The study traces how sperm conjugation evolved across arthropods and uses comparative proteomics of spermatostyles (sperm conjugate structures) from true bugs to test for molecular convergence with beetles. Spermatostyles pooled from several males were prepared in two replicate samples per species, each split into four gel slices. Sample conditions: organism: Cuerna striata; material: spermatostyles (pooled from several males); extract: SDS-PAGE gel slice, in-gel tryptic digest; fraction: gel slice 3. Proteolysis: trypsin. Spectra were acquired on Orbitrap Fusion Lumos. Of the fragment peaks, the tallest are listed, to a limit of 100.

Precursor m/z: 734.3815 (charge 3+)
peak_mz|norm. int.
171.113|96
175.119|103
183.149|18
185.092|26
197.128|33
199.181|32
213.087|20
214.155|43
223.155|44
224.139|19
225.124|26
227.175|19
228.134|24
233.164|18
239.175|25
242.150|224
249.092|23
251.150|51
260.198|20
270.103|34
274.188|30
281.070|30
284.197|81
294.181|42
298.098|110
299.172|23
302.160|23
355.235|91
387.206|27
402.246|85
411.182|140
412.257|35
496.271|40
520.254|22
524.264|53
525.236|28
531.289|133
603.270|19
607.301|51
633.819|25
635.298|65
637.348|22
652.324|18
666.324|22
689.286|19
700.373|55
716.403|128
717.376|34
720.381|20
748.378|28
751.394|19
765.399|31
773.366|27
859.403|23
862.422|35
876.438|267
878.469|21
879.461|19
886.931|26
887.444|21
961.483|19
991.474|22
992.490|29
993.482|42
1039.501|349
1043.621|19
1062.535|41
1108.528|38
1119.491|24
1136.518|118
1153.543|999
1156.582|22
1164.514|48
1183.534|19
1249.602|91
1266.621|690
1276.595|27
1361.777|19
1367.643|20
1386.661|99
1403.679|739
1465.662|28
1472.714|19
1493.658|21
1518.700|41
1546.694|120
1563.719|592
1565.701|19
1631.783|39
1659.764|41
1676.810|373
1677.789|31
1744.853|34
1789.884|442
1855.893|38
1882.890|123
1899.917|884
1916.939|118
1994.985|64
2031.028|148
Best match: GIIQLLC[+57.0215]HLNYC[+57.0215]K[+57.0215]EQVR, probability 0.90
Modifications: carbamidomethylation on C7, carbamidomethylation on C12 and carbamidomethylation on K13 | Formula: C95H157N29O27S2 | Theoretical neutral mass: 2200.1245 Da | Error: -0.8 ppm | Cleavages seen: 15 of 16 | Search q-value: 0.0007 | Protein: Cytosol aminopeptidase (g.23098, A0A1B6G7K8) | Neutral mass: 2200.123 Da
Fragment assignments:
171.113 b_2
175.119 y_1
199.181 int II-CO
214.155 int IQ-CO
223.155 int HL-CO
227.175 int II
228.134 int LN
242.150 int IQ
251.150 int HL
270.103 int C[+57.0215]H-CO
274.188 y_2
284.197 b_3
298.098 int C[+57.0215]H
355.235 int IIQ
387.206 int LLC[+57.0215]
402.246 y_3
411.182 int LC[+57.0215]H
412.257 b_4
520.254 y_7^2+
524.264 int LLC[+57.0215]H
531.289 y_4
633.819 y_9^2+
716.403 y_5
859.403 y_6-NH3
876.438 y_6
886.931 y_13-NH3^2+
1039.501 y_7
1136.518 y_8-NH3
1153.543 y_8
1249.602 y_9-NH3
1266.621 y_9
1386.661 y_10-NH3
1403.679 y_10
1546.694 y_11-NH3
1563.719 y_11
1659.764 y_12-NH3
1676.810 y_12
1789.884 y_13
1899.917 y_14-H2O
2031.028 y_15